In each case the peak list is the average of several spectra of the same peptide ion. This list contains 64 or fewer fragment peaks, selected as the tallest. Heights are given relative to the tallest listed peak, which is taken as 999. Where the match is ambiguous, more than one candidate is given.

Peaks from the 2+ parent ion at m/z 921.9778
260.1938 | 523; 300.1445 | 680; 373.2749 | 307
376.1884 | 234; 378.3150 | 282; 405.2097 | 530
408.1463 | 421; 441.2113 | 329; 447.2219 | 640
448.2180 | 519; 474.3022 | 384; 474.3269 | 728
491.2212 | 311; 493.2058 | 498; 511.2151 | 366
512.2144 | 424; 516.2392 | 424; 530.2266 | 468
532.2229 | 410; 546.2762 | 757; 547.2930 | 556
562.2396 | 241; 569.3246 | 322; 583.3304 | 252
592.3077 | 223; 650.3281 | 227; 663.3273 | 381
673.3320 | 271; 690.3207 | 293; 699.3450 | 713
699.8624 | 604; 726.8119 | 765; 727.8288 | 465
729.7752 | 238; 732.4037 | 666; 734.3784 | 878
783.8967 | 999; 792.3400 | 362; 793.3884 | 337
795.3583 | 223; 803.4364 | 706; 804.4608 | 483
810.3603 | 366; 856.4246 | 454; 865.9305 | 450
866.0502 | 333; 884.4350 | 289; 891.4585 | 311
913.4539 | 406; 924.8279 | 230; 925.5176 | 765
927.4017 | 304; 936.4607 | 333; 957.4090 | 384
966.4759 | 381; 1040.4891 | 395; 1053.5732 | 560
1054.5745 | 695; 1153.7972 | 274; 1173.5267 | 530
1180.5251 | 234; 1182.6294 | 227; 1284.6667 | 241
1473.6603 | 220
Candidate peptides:
* IFDAVDEHIAEETLIK (99%)
Mods: none; Elemental formula: C83H131N19O28; Theoretical neutral mass: 1841.9411 Da; Matched intensity: 33%; Order taken from the database: I1-D3, I15-K16
Fragment ions: y2 +IK 260.1938, y3 +L 373.2749, y4 +T 474.3269, y6 +EE 732.4037, y7 +A 803.4364, y9 +HI 1053.5732, y10 +E 1182.6294, y13(2+) +AVD 734.3784, b3 +IFD 376.1884, b4 +A 447.2219, b5 +V 546.2762, b8 +DEH 927.4017, b9 +I 1040.4891, y15-H2O(2+) 856.4246, b13-H2O(2+) 726.8119, parent-NH3(2+) 913.4539, y9 iso1 1054.5745

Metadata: Taxon: Zea mays. Frag. method: CID.